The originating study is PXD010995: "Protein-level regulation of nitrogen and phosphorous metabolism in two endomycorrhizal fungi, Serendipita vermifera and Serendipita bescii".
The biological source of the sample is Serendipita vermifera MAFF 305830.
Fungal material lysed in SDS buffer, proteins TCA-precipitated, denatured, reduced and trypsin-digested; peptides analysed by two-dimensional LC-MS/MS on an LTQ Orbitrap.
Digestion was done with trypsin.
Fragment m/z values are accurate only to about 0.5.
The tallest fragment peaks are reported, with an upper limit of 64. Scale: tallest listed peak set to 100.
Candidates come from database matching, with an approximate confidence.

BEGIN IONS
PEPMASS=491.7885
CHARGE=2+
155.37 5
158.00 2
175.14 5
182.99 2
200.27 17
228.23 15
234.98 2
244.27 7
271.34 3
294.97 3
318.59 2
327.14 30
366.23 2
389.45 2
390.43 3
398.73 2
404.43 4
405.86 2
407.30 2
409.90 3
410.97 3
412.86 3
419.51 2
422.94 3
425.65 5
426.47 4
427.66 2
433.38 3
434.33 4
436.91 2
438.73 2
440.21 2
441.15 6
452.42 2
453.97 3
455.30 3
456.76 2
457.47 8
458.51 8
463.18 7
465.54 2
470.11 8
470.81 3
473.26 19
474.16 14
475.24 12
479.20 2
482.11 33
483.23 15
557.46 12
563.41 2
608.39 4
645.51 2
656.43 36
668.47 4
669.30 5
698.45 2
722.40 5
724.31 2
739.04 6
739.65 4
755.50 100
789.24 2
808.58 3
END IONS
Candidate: NIVVNQAPK 99%
Precursor mass error: +1.7 ppm
Share of listed intensity explained: 47%
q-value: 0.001
Source protein: Ribosomal protein L22 (M408DRAFT_328417, A0A0C3BCW3)
Position in protein: 101-109
Organism: Serendipita vermifera
Residues the ladder does not order: N1-I2, N5-Q6, P8-K9
What each peak is:
m/z 244.27: y2
m/z 557.46: y5
m/z 656.43: y6
m/z 755.50: y7
m/z 228.23: b2
m/z 327.14: b3
m/z 668.47: b6
m/z 722.40: b7-NH3
m/z 200.27: a2
m/z 808.58: a8